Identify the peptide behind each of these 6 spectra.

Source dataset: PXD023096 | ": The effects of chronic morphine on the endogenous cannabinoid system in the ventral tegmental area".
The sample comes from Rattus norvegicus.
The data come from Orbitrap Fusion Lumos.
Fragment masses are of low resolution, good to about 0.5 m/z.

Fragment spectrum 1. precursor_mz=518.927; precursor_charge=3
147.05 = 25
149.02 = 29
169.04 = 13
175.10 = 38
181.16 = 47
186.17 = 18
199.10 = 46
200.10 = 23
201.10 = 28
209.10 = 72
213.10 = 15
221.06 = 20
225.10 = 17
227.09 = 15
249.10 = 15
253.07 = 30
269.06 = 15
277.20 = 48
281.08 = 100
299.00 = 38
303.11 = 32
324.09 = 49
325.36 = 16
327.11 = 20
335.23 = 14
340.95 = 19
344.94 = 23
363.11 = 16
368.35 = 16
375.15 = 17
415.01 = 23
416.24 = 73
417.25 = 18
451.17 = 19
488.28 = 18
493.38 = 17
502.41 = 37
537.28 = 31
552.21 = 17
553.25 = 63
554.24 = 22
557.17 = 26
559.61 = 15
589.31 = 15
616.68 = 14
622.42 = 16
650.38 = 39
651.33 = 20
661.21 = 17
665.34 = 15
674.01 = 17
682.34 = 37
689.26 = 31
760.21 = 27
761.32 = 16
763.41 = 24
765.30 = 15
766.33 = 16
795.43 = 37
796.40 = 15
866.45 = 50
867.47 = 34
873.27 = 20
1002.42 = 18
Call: [Ammonia-loss]-QPDLDHALEHLQR
Match probability: 99%
Modified residues: ammonia loss on the N-terminus | Protein match: Ribosome-releasing factor 2, mitochondrial (Gfm2, Q5BJP6) | Residues: 501-513 | Protein's organism: Rattus norvegicus
Identified fragments:
175.10: y1
181.16: a2
209.10: b2
277.20: y4^2
303.11: y2
324.09: b3
416.24: y3
417.25: y3 M+1
502.41: y8^2
552.21: b5
553.25: y4
554.24: y4 M+1
674.01: y11^2
682.34: y5
689.26: b6
760.21: b7
761.32: b7 M+1
795.43: y6
796.40: y6 M+1
866.45: y7
867.47: y7 M+1
1002.42: b9

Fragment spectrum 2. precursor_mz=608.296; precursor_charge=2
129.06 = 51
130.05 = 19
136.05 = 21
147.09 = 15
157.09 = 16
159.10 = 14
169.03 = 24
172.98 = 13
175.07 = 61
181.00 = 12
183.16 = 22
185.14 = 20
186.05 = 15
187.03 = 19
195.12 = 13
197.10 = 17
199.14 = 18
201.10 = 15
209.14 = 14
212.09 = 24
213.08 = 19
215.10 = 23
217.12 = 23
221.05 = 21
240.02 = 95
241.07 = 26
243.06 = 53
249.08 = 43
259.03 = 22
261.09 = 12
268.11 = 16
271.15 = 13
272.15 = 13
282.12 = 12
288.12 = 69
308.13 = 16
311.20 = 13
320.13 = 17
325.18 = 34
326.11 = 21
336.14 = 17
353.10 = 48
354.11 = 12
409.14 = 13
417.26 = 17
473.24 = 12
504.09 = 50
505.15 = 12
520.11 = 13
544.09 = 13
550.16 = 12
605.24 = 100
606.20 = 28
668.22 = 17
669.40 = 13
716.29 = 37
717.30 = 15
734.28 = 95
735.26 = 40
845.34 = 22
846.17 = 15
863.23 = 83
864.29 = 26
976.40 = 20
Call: [Ammonia-loss]-QQLEETSEIR
Match probability: 99%
Modified residues: ammonia loss on the N-terminus | Protein match: Microtubule-actin cross-linking factor 1 (Macf1, D3ZHV2) | Residues: 2659-2668 | Protein's organism: Rattus norvegicus
Identified fragments:
157.09: y1-18
175.07: y1
212.09: a2
240.02: b2
288.12: y2
325.18: a3
336.14: b3-17
353.10: b3
354.11: b3 M+1
417.26: y3
504.09: y4
505.15: y4 M+1
605.24: y5
606.20: y5 M+1
734.28: y6
735.26: y6 M+1
845.34: y7-18
846.17: y7-18 M+1
863.23: y7
864.29: y7 M+1
976.40: y8

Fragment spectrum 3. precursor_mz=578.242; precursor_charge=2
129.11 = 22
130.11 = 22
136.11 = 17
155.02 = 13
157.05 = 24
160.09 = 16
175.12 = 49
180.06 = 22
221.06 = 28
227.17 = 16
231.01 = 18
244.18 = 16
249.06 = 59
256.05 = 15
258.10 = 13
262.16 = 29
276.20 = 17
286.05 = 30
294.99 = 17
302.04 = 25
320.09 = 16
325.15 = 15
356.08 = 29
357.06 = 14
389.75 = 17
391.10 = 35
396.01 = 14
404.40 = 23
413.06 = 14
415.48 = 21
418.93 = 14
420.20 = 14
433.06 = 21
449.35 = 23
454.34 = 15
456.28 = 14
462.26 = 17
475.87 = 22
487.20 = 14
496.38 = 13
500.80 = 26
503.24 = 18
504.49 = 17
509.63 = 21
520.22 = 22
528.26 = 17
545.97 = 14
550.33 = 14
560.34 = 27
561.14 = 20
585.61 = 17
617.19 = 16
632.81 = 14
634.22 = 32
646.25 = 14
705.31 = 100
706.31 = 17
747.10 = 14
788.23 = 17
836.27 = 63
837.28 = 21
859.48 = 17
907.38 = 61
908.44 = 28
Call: M[Oxidation]TAMANEESR
Match probability: 99%
Modified residues: oxidation on M1 | Protein match: Coiled-coil domain-containing protein 93 (Ccdc93, Q5BJT7) | Residues: 260-269 | Protein's organism: Rattus norvegicus
Identified fragments:
157.05: y1-18
175.12: y1
221.06: a2
231.01: b2-18
244.18: y2-18
249.06: b2
262.16: y2
302.04: b3-18
320.09: b3
391.10: y3
433.06: b4-18
454.34: y8^2
503.24: y4-17
520.22: y4
634.22: y5
705.31: y6
706.31: y6 M+1
836.27: y7
837.28: y7 M+1
907.38: y8
908.44: y8 M+1

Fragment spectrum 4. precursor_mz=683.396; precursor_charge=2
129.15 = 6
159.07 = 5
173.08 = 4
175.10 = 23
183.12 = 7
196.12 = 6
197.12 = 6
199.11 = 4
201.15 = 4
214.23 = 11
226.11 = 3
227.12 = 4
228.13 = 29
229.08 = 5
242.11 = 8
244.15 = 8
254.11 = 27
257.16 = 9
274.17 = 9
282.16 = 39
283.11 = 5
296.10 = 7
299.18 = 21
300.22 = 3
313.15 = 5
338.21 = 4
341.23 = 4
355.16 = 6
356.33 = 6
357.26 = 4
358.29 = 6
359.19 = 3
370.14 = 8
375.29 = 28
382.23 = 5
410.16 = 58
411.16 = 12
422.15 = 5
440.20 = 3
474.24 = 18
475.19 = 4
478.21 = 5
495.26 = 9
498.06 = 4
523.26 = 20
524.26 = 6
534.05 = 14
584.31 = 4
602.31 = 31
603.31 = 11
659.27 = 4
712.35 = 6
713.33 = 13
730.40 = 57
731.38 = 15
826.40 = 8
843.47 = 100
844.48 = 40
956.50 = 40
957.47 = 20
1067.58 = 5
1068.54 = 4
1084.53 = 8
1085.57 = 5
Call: [Ammonia-loss]-QAVQILQQVTVR
Match probability: 99%
Modified residues: ammonia loss on the N-terminus | Protein match: Endophilin-A1 (Sh3gl2, O35179) | Residues: 228-239 | Protein's organism: Rattus norvegicus
Identified fragments:
175.10: y1
183.12: b2
254.11: a3
257.16: y2-17
274.17: y2
282.16: b3
375.29: y3
382.23: a4
410.16: b4
411.16: b4 M+1
474.24: y4
475.19: y4 M+1
495.26: a5
523.26: b5
524.26: b5 M+1
584.31: y5-18
602.31: y5
603.31: y5 M+1
712.35: y6-18
713.33: y6-17
730.40: y6
731.38: y6 M+1
826.40: y7-17
843.47: y7
844.48: y7 M+1
956.50: y8
957.47: y8 M+1
1067.58: y9-17
1068.54: y9-17 M+1
1084.53: y9
1085.57: y9 M+1

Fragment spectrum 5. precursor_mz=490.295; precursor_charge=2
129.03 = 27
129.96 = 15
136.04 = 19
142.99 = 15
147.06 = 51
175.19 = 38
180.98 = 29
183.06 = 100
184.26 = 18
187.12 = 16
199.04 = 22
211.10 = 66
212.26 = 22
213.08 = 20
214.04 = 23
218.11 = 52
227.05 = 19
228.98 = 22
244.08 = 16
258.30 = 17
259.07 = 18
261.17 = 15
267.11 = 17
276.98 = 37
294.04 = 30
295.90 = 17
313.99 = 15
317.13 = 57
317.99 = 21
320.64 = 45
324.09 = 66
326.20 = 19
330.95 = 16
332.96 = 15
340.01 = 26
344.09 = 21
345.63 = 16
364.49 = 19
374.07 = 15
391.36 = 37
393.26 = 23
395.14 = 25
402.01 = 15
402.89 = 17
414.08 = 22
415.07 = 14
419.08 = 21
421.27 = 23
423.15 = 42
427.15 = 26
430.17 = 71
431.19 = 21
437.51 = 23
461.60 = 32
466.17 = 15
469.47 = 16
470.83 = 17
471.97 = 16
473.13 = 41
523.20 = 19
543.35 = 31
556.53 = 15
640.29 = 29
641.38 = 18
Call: [Ammonia-loss]-QDLPILVAK
Match probability: 99%
Modified residues: ammonia loss on the N-terminus | Protein match: Neurocan core protein (Ncan, P55067) | Residues: 88-96 | Protein's organism: Rattus norvegicus
Identified fragments:
129.03: y1-18
147.06: y1
199.04: a2
218.11: y2
227.05: b2
317.13: y3
320.64: y6^2
340.01: b3
430.17: y4
431.19: y4 M+1
543.35: y5
640.29: y6

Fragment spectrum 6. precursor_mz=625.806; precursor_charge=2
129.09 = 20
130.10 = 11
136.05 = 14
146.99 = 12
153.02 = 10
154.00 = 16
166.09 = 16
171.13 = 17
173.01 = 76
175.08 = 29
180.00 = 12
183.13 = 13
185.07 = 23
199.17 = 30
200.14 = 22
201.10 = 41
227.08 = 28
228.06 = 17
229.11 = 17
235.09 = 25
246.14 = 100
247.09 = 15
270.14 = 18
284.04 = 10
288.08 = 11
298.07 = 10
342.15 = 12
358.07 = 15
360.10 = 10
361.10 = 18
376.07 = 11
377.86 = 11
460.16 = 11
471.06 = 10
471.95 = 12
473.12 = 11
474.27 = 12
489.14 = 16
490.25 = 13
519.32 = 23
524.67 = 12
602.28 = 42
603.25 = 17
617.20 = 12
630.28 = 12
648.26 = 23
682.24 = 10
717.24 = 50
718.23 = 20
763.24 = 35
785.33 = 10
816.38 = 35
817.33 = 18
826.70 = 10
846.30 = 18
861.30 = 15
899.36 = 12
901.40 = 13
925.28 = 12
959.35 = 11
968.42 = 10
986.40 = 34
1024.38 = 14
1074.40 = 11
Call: SLSM[Oxidation]VDLQDAR
Match probability: 99%
Modified residues: oxidation on M4 | Protein match: Disabled homolog 2-interacting protein (Dab2ip, Q6P730) | Residues: 552-562 | Protein's organism: Rattus norvegicus
Identified fragments:
173.01: a2
175.08: y1
183.13: b2-18
201.10: b2
246.14: y2
270.14: b3-18
288.08: b3
361.10: y3
489.14: y4
602.28: y5
603.25: y5 M+1
717.24: y6
718.23: y6 M+1
816.38: y7
817.33: y7 M+1